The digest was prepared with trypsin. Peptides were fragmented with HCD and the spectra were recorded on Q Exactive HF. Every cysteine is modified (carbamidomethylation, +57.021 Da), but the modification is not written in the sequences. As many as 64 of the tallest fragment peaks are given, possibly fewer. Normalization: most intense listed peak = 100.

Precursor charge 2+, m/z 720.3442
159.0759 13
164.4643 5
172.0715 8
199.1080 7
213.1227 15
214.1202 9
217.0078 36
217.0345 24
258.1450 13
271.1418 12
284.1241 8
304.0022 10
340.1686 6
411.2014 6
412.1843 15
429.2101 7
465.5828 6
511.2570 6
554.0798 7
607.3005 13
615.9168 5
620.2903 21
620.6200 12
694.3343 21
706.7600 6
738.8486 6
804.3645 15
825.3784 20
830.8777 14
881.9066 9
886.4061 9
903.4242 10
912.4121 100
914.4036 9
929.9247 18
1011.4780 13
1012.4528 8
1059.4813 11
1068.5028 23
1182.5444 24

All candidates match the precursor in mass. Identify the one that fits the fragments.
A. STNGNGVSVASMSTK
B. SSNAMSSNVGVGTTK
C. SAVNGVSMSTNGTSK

Answer: C
A count of matched b and y ions gives 0 for A, 0 for B and 10 for C.

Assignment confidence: near certain
Peaks accounted for:
m/z 607.3005: y6
m/z 694.3343: y7
m/z 825.3784: y8
m/z 912.4121: y9
m/z 1011.4780: y10
m/z 1068.5028: y11
m/z 1182.5444: y12
m/z 159.0759: b2
m/z 258.1450: b3
m/z 429.2101: b5
m/z 411.2014: b5-H2O
m/z 412.1843: b5-NH3
m/z 511.2570: b6-NH3
m/z 172.0715: internal-NG
m/z 214.1202: internal-VN
m/z 271.1418: internal-VNG